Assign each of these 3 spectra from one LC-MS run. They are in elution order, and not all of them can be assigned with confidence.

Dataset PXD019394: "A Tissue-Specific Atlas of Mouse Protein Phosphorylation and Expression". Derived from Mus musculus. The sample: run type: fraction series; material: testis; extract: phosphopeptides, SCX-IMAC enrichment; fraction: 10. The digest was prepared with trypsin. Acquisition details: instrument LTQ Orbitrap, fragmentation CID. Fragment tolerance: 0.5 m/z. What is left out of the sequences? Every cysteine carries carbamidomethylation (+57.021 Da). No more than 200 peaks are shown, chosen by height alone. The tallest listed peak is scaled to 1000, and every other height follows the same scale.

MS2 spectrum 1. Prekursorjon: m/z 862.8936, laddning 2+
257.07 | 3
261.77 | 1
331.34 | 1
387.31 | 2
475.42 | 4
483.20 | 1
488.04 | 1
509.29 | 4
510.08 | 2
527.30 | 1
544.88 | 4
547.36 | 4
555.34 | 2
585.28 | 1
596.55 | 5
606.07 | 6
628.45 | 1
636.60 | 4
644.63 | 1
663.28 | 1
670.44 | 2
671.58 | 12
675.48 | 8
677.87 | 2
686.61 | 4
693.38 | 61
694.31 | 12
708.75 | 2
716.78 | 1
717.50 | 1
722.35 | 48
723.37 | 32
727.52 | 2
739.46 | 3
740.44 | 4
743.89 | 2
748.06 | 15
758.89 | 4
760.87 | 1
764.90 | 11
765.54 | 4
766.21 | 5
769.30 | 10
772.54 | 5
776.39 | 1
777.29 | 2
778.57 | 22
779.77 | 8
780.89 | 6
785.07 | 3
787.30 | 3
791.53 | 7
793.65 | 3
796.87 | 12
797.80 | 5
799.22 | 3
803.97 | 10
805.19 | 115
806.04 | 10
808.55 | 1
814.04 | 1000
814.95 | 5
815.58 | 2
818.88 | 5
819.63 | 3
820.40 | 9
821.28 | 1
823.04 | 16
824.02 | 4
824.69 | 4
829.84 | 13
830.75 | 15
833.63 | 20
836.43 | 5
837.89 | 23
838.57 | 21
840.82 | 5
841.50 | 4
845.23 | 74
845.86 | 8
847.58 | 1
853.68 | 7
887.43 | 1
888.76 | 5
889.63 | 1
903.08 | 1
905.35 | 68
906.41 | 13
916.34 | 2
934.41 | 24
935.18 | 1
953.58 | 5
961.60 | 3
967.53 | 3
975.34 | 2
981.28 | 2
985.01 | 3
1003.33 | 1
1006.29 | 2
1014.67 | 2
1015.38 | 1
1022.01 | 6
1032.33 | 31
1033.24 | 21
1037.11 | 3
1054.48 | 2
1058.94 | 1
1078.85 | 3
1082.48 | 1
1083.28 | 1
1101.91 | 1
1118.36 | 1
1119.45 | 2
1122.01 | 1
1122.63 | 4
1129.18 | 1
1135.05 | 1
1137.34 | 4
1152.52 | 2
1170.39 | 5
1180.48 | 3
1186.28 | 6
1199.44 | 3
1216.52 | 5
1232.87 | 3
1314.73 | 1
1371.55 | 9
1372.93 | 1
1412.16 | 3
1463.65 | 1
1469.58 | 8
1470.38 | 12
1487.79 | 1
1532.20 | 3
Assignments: 693.38 = y6, 905.35 = y8 +PD, 1032.33 = b10, 805.19 = y15-NH3++, 722.35 = b8-H3PO4, 934.41 = b10-H3PO4, 814.04 = prec-H3PO4++, 694.31 = y6 iso1, 906.41 = y8 iso1, 1033.24 = b10 iso1
Match: VRGPVSGS[Phospho]PDSMNVSR
Certainty: weak
Alternatives: VRGPVS[Phospho]GSPDSMNVSR, very weak
The doubt is over which residue is modified.

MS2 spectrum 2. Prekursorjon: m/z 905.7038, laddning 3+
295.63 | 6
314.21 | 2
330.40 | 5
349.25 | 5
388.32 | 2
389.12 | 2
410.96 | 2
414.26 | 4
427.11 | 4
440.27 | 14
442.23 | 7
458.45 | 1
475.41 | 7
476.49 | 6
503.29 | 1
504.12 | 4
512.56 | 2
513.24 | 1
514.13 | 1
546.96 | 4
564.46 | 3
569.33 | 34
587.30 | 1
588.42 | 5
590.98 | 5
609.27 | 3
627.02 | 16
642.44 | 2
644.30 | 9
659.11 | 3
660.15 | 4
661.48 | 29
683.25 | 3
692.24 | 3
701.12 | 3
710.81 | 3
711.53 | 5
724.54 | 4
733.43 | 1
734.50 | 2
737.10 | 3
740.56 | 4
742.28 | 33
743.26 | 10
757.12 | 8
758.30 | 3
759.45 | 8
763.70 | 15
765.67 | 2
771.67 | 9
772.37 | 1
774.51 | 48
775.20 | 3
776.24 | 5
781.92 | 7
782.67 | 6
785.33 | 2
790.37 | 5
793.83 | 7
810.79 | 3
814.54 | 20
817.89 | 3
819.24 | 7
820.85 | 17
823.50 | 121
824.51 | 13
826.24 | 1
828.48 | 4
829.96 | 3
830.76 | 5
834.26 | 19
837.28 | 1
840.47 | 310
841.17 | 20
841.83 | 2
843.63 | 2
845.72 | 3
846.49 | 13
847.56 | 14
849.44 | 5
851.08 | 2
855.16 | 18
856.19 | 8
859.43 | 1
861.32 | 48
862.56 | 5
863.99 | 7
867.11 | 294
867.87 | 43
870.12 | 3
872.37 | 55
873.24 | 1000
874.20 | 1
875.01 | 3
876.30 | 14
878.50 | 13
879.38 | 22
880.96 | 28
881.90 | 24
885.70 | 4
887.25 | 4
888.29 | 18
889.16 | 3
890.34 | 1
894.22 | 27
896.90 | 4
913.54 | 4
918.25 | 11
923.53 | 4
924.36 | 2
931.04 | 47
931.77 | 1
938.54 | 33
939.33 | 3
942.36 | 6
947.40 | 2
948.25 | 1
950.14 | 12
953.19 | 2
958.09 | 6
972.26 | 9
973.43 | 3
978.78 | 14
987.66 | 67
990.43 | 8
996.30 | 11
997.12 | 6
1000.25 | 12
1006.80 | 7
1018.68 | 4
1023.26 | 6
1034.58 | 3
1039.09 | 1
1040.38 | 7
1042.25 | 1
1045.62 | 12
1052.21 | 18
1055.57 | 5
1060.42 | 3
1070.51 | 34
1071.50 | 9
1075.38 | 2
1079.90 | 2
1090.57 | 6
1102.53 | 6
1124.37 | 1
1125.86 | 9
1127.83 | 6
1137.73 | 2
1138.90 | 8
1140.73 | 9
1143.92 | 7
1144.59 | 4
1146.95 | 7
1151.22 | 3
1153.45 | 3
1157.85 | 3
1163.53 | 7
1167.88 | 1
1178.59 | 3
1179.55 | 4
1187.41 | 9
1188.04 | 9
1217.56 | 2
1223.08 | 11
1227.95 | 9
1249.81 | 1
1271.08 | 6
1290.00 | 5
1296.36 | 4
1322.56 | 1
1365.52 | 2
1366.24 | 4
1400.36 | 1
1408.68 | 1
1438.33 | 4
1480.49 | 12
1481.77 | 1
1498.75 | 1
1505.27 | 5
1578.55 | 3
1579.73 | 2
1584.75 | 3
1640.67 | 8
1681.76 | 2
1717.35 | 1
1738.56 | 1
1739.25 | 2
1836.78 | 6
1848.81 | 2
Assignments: 879.38 = y8, 569.33 = y10++ +EE, 823.50 = y14++, 931.04 = y16++ +SQ, 987.66 = y17++ +L, 742.28 = b6, 1070.51 = b9 +LSQ, 861.32 = y8-H2O, 661.48 = y12-H3PO4++, 774.51 = y14-H3PO4++, 814.54 = y14-H2O++, 873.24 = prec-H3PO4+++, 743.26 = b6 iso1, 1071.50 = b9 iso1
Match: SRS[Phospho]ESDLSQPES[Phospho]DEEGYALSGRR
Certainty: weak
Alternatives: S[Phospho]RSESDLSQPES[Phospho]DEEGYALSGRR, very weak; SRSES[Phospho]DLSQPES[Phospho]DEEGYALSGRR, very weak
The doubt is over which residue is modified.

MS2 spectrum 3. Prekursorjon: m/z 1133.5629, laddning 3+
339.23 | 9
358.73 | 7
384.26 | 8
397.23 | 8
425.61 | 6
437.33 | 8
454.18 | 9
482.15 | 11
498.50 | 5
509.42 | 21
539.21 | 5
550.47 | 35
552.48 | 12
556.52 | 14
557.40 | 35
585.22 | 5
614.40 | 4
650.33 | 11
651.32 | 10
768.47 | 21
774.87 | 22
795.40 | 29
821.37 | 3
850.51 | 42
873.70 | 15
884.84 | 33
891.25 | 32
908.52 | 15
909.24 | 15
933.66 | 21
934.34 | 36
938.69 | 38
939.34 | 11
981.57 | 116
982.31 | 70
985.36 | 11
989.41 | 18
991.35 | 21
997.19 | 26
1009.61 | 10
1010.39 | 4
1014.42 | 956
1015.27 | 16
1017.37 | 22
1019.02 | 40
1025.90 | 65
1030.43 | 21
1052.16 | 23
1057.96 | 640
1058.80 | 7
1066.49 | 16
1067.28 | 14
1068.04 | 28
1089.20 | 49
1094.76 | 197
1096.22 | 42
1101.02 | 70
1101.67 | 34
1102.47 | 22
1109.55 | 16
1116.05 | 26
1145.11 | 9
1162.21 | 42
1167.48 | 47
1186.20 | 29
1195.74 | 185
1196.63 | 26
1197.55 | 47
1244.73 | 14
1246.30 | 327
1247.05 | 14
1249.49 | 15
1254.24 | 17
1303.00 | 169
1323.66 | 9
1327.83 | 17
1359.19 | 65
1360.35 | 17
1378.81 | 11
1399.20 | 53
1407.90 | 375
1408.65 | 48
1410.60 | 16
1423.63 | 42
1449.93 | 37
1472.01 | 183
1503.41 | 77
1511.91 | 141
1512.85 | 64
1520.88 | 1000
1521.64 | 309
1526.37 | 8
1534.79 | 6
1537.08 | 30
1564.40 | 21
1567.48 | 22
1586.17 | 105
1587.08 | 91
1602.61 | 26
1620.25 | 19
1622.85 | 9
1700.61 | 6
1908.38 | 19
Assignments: 768.47 = y6, 933.66 = y16++, 1195.74 = y21++, 1246.30 = y22++ +T, 1303.00 = y23++ +L, 1407.90 = y25++ +PL, 1520.88 = y27++ +PE, 1014.42 = y27+++, 1586.17 = y28++ +M, 1057.96 = y28+++, 795.40 = b7, 1511.91 = y27-H2O++, 1094.76 = y29-H2O+++, 981.57 = a9 or y27-H3PO4+++, 1472.01 = y27-H3PO4++ or y26++
Match: VQMPEPLLTGPEIQS[Phospho]PTSTEQSVTPDRKPR
Certainty: weak
Alternatives: VQMPEPLLTGPEIQSPTSTEQSVT[Phospho]PDRKPR, very weak; VQMPEPLLTGPEIQSPTSTEQS[Phospho]VTPDRKPR, very weak; VQMPEPLLTGPEIQSPTS[Phospho]TEQSVTPDRKPR, very weak
The doubt is over which residue is modified.